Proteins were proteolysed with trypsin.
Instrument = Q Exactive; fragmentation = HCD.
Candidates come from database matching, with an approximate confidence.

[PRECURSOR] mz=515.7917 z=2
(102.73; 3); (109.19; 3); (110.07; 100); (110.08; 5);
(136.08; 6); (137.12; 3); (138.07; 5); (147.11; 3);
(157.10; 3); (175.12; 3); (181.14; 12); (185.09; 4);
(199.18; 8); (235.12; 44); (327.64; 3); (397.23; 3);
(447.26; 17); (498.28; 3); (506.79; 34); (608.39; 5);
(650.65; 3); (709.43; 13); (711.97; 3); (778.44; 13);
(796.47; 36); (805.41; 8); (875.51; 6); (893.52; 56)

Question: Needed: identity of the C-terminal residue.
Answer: Arginine (R)

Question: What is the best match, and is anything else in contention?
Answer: HPSTNSLLR(+6) [near certain]

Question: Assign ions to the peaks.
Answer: 110.07 = imm H | 157.10 = internal-PS-CO | 181.14 = y1 | 185.09 = internal-PS | 235.12 = b2 | 447.26 = y8++ | 506.79 = p-H2O++ | 608.39 = y5 | 709.43 = y6 | 796.47 = y7 | 875.51 = y8-H2O | 893.52 = y8

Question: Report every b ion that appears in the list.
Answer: b2.